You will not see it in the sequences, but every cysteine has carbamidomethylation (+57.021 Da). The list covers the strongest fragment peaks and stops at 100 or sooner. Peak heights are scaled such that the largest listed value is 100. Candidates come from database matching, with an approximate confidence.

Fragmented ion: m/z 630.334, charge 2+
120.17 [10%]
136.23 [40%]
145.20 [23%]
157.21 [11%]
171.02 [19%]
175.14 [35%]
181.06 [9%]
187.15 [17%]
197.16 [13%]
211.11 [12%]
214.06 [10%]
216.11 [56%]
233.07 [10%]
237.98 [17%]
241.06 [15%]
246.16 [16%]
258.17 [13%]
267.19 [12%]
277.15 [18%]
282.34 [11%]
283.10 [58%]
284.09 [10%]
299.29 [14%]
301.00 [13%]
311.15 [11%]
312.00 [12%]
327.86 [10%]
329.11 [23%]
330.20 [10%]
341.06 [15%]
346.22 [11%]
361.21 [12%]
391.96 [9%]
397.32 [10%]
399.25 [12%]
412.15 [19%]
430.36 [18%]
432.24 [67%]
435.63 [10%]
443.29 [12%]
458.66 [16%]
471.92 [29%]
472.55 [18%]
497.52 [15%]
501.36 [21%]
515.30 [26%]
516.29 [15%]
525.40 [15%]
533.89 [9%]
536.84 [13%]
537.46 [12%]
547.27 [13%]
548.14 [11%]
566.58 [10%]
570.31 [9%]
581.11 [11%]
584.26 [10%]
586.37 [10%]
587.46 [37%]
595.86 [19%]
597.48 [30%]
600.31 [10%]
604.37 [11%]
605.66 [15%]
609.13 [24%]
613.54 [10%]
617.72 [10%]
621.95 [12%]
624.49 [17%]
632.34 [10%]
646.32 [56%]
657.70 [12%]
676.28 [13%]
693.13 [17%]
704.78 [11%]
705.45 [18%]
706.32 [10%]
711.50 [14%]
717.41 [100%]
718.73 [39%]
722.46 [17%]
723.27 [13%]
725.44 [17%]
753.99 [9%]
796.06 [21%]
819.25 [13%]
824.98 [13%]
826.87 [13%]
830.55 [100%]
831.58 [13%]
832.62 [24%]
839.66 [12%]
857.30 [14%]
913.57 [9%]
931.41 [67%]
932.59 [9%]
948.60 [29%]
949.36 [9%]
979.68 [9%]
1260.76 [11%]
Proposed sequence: SGAITLAVDGAER - 0.99
Modifications: none | Elemental formula: C52H90N16O20 | Theoretical neutral mass: 1258.6517 Da | Bond coverage: 9 of 12 | Neutral mass: 1258.653 Da | Order taken from the database: S1-G2, G10-E12
Fragment ions:
m/z 145.20: b2
m/z 157.21: y1-H2O
m/z 175.14: y1
m/z 216.11: b3
m/z 311.15: b4-H2O
m/z 329.11: b4
m/z 412.15: b5-H2O
m/z 430.36: b5
m/z 432.24: y4
m/z 525.40: b6-H2O
m/z 547.27: y5
m/z 646.32: y6
m/z 717.41: y7
m/z 830.55: y8
m/z 831.58: y8 isotope
m/z 931.41: y9
m/z 932.59: y9 isotope

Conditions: Species: Methylorubrum extorquens PA1. Sample conditions: strain: PA1; material: bacterial cells; setting: in planta (Arabidopsis thaliana phyllosphere). For digestion, trypsin was used. Fragment spectra were generated by HCD and measured on Orbitrap Fusion. The fragment scans are low resolution (about ±0.5 m/z).